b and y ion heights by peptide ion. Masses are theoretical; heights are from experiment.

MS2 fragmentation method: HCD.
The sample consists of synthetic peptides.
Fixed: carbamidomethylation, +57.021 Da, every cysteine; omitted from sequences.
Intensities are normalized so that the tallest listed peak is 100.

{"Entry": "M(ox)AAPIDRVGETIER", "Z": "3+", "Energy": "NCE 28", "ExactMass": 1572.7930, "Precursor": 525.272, "mz": [175.119, 219.080, 290.117, 480.267, 518.293, 537.781, 594.323, 642.849, 678.367, 713.886], "height": [2, 17, 10, 4, 1, 2, 3, 100, 36, 14], "assignment": ["y1", "b2", "b3", "y8^2", "y4", "y9^2", "y10^2", "y11^2", "y12^2", "y13^2"]}

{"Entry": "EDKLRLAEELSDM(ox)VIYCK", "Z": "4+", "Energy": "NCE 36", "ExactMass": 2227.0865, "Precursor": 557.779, "mz": [147.113, 245.077, 307.143, 470.207, 478.264, 542.785, 583.291, 599.327, 642.843, 682.359, 700.357, 773.875, 826.478, 955.521, 1084.563], "height": [27, 6, 83, 100, 4, 33, 73, 14, 4, 41, 46, 9, 5, 12, 19], "assignment": ["y1", "b2", "y2", "y3", "b8^2", "b9^2", "y4", "b10^2", "b11^2", "y5", "b12^2", "b13^2", "b7", "b8", "b9"]}

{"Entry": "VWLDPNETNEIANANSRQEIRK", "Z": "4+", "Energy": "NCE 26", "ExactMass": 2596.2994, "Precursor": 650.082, "mz": [286.155, 399.239, 429.569, 467.264, 514.266, 515.791, 548.292, 551.310, 581.975, 608.331, 611.319, 643.850, 695.354, 700.392, 725.362, 733.696, 764.913, 771.391, 821.935, 833.418, 854.404, 872.458, 936.980, 955.452, 994.001, 1042.528, 1069.495, 1100.041, 1198.537], "height": [42, 7, 1, 5, 16, 1, 4, 4, 4, 20, 3, 100, 78, 48, 6, 20, 22, 19, 39, 5, 11, 15, 5, 4, 3, 8, 2, 1, 9], "assignment": ["b2", "b3", "y11^3", "y12^3", "b4", "y8^2", "y14^3", "y9^2", "y15^3", "y10^2", "b5", "y11^2", "y18^3", "y12^2", "b6", "y19^3", "y13^2", "y20^3", "y14^2", "y21^3", "b7", "y15^2", "y16^2", "b8", "y17^2", "y18^2", "b9", "y19^2", "b10"]}

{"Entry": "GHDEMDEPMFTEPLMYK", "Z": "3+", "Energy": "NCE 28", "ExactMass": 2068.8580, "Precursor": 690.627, "mz": [147.113, 195.088, 310.115, 310.176, 439.157, 441.217, 456.164, 570.198, 628.806, 651.353, 685.225, 780.396, 814.267, 881.444, 1028.512, 1042.360, 1159.553, 1256.605], "height": [4, 5, 5, 12, 5, 13, 33, 10, 11, 65, 27, 18, 100, 62, 57, 38, 13, 4], "assignment": ["y1", "b2", "b3", "y2", "b4", "y3", "b8^2", "b5", "y10^2", "y5", "b6", "y6", "b7", "y7", "y8", "b9", "y9", "y10"]}

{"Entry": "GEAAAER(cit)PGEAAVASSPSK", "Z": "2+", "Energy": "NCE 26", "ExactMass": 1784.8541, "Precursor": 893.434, "mz": [187.071, 258.108, 329.146, 331.198, 400.183, 418.230, 505.262, 529.225, 550.783, 576.299, 629.325, 675.367, 686.310, 693.847, 729.365, 746.404, 764.884, 800.402, 817.441, 946.484, 969.427, 1003.505, 1100.558, 1210.570, 1257.643, 1386.686, 1457.723], "height": [2, 9, 9, 6, 13, 4, 4, 25, 2, 9, 3, 3, 12, 1, 2, 3, 2, 2, 4, 1, 1, 3, 100, 2, 9, 5, 3], "assignment": ["b2", "b3", "b4", "y3", "b5", "y4", "y5", "b6", "y12^2", "y6", "y13^2", "y7", "b7", "y14^2", "y15^2", "y8", "y16^2", "y17^2", "y9", "y10", "b10", "y11", "y12", "b13", "y13", "y14", "y15"]}

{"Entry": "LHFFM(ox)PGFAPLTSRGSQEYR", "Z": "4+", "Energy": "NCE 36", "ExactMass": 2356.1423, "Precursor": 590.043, "mz": [175.119, 251.150, 338.182, 346.665, 398.219, 423.702, 431.890, 491.739, 542.263, 545.287, 598.805, 647.331, 682.849, 692.323, 739.337, 756.384, 784.894, 833.421, 846.397, 993.465], "height": [14, 12, 22, 9, 14, 12, 7, 2, 22, 16, 19, 100, 35, 36, 5, 36, 14, 17, 12, 2], "assignment": ["y1", "b2", "y2", "b5^2", "b3", "b7^2", "y11^3", "y8^2", "y9^2", "b4", "y10^2", "y11^2", "y12^2", "b5", "y6", "y13^2", "y14^2", "y15^2", "b7", "b8"]}